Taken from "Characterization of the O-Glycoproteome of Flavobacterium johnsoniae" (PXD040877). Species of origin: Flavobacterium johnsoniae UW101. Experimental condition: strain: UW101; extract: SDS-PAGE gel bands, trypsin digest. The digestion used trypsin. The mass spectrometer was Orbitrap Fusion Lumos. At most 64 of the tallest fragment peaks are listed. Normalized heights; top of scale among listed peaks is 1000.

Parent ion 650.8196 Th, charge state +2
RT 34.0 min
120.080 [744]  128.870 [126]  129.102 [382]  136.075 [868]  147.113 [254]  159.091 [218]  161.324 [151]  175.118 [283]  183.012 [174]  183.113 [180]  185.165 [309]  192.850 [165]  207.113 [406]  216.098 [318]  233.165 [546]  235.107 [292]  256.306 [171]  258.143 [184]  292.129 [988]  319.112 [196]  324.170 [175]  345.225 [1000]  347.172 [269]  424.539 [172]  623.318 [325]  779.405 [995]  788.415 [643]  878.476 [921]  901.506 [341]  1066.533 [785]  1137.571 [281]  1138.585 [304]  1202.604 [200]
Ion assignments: 175.12: y1 +R, 345.23: y3 +GI, 623.32: y5 +YN[Deamidated], 779.41: y7 +GV, 878.48: y8 +V, 1066.53: y10 +GM, 1137.57: y11 +A, 235.11: b2 +YA, 292.13: b3 +G, 207.11: a2, 136.08: imm Y, 1138.59: y11 isotope
Putative peptide: YAGMVGVYN[Deamidated]GIR (confidence 0.98)
Calculated monoisotopic mass: 1299.6282 Da | Precursor error: -2.7 ppm | Share of listed intensity explained: 56% | Cleavages seen: 8 of 11 | Measured neutral mass: 1299.625 Da | Residues the ladder does not order: G6-V7, Y8-N9, G10-I11